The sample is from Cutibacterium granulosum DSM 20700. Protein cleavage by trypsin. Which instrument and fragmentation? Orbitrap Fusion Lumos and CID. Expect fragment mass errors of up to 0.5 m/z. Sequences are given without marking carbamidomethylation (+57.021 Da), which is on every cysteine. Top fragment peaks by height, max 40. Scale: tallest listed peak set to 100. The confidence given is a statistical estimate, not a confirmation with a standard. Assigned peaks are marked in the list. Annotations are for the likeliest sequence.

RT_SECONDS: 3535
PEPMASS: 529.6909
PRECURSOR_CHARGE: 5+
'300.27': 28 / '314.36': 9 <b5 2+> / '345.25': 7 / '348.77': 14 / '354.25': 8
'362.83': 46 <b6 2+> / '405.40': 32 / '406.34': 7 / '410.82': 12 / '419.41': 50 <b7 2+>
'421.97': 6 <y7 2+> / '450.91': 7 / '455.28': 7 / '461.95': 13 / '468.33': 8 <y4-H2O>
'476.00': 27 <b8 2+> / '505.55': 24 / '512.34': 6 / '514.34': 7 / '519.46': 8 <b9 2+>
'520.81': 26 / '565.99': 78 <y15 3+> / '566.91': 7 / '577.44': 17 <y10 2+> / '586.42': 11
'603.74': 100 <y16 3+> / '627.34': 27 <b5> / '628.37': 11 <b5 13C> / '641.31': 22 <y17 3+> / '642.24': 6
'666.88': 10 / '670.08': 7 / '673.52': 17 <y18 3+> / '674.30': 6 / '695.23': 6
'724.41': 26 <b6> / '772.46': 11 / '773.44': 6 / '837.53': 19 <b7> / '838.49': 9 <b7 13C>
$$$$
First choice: LVHNYPLLSGFHLPVDVEKVPDR
Confidence: high, 90%
Not ruled out: none in contention
Modified residues: none | Molecular formula: C123H190N32O33 | Calculated monoisotopic mass: 2643.4173 Da | Error: +0.3 ppm | Intensity explained: 64% | Bond coverage: 7 of 22 | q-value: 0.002 | Neutral mass: 2643.418 Da | Residues whose order the peaks leave open: L1-Y5, G10-L13, P14-D16, V17-R23